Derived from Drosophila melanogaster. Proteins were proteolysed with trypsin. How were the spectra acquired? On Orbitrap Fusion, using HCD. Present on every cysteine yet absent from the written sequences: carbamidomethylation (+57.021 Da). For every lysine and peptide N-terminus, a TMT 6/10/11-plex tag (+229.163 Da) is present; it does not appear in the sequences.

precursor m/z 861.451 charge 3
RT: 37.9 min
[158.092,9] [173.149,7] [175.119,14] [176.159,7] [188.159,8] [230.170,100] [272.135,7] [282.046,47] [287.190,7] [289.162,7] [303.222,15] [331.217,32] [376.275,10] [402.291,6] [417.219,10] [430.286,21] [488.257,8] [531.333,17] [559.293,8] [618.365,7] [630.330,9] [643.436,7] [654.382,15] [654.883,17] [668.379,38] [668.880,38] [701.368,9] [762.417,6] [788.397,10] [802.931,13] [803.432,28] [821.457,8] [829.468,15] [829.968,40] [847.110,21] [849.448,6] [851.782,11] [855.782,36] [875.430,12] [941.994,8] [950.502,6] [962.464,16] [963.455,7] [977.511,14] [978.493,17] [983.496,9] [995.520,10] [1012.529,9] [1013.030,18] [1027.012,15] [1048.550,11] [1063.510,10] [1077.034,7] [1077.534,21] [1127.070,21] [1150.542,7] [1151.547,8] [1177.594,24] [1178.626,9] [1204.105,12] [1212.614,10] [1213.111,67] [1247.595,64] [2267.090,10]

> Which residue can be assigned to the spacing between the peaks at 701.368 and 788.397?
The observed gap, 87.029, agrees with the residue mass of serine (S), 87.032.

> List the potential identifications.
TVTSGSSEKPSTSSSAAAAGAGGR
Assignment confidence: 99%

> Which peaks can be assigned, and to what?
intact tag at 230.170 | y15 at 1247.595 | b9(2+) 13C at 668.880 | b9(2+) at 668.379 | precursor-NH3(3+) at 855.782 | b1 at 331.217 | b2 at 430.286 | b17(2+) 13C at 1013.030 | b8 at 978.493 | b3 at 531.333 | y12 at 962.464 | a1 at 303.222 | y1 at 175.119 | y16(2+) at 802.931 | y11 at 875.430 | y10 at 788.397 | y13 at 1063.510 | y5 at 417.219 | y1-NH3 at 158.092 | y8 at 630.330 | y9 at 701.368 | b17(2+) at 1012.529 | y7 at 559.293 | a7 at 821.457 | y14 13C at 1151.547 | y6 at 488.257 | b4 at 618.365 | y22(2+) at 1077.034 | y14 at 1150.542 | y3-NH3 at 272.135 | y3 at 289.162 | a2 at 402.291 | b7 at 849.448 | a8 at 950.502 | b6 at 762.417

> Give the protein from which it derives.
LD06557p (mip40, Q7K159), residues 69 to 92.